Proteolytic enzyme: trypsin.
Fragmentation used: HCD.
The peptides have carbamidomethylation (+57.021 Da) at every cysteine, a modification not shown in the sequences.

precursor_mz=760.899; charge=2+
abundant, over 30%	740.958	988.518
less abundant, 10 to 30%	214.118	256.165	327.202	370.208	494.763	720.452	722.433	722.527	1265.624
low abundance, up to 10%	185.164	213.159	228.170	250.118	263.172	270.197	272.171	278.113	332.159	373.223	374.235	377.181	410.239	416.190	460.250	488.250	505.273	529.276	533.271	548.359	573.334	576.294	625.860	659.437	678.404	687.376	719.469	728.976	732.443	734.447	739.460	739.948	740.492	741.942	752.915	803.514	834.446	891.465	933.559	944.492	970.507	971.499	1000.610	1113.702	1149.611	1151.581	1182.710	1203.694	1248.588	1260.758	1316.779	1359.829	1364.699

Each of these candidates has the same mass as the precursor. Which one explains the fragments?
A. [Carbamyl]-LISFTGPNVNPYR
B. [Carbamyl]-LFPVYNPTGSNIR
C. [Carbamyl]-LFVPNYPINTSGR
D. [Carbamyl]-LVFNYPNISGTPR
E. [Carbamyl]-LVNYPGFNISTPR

E. Series b and y, matched ions: 1 for A, 1 for B, 1 for C, 5 for D and 15 for E.

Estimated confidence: very strong, 99%
Peak assignments: {"int. VN": 214.12, "a2": 228.17, "int. NY-28": 250.12, "b2": 256.17, "y2": 272.17, "int. NY": 278.11, "b3": 370.21, "int. VNY": 377.18, "int. PGFN": 416.19, "y4": 460.25, "y9(2+)": 494.76, "a4": 505.27, "int. PGFNI": 529.28, "b4": 533.27, "y5": 573.33, "y10(2+)": 576.29, "y6": 687.38, "y7": 834.45, "y8": 891.47, "y9-18": 970.51, "y9-17": 971.50, "y9": 988.52, "y10": 1151.58, "y11-17": 1248.59, "y11": 1265.62, "y12": 1364.70}